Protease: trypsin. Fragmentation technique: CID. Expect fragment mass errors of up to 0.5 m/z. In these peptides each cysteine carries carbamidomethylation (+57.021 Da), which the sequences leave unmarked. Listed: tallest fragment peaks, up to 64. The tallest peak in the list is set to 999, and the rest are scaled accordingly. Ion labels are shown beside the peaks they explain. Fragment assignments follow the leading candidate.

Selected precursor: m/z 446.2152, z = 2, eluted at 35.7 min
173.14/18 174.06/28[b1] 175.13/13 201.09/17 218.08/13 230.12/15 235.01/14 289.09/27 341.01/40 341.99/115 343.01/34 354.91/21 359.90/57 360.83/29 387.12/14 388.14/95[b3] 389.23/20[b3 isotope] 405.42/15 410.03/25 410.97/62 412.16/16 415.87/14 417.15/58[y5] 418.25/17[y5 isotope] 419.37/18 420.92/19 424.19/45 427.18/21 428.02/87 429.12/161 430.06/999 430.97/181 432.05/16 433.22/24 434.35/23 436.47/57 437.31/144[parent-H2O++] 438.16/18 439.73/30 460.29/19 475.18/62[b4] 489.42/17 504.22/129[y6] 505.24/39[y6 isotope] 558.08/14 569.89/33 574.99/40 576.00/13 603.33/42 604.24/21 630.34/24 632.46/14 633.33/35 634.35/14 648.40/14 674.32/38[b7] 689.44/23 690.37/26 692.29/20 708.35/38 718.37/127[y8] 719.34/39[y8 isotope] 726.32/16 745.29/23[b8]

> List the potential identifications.
[Acetyl]-MDVSGAAAK
Estimated confidence: confident

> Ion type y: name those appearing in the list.
y5, y6 and y8.

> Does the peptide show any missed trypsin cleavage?
It has none.

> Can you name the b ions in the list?
b1, b3, b4, b7 and b8.

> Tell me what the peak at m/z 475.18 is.
At m/z 475.18: b4, corresponding to the first 4 residues (MDVS), charge 1+.